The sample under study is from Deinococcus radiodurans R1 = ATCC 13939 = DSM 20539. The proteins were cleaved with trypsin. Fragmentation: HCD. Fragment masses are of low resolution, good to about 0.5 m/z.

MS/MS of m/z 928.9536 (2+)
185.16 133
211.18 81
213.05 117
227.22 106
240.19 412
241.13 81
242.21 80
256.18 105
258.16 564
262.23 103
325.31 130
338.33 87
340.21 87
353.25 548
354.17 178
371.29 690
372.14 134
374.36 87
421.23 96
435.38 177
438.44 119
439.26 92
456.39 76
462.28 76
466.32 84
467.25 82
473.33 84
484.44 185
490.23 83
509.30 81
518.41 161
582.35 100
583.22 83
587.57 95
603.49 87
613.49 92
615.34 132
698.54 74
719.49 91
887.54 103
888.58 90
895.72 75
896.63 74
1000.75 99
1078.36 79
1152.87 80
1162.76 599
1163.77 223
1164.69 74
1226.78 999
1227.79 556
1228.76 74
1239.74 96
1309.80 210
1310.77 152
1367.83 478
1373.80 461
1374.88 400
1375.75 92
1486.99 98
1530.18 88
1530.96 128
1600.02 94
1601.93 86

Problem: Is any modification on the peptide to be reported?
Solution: Yes. Present: oxidation on M12.

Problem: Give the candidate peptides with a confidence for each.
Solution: EQLIFPEITYDM[Oxidation]VDK - 0.99

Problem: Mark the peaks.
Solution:
- y2 +DK, 262.23
- y7, 887.54
- y10 +PEI, 1226.78
- y11 +F, 1373.80
- y12 +I, 1486.99
- y13 +L, 1600.02
- b2 +EQ, 258.16
- b3 +L, 371.29
- b4 +I, 484.44
- y7-18(2+), 435.38
- b2-18, 240.19
- b3-18, 353.25
- b4-18, 466.32
- b5-18, 613.49
- a4, 456.39
- a5, 603.49
- b3-18 13C, 354.17
- b3 13C, 372.14
- y10 13C, 1227.79
- y11 13C, 1374.88

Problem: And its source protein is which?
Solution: Large ribosomal subunit protein uL5 (rplE, Q9RXJ0), residues 134 to 148.

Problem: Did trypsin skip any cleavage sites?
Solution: No, none.

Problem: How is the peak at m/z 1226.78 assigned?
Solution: m/z 1226.78 represents y10, namely the last 10 residues (PEITYDMVDK), charge 1+.

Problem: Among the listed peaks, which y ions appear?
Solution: y2, y7, y10, y11, y12 and y13.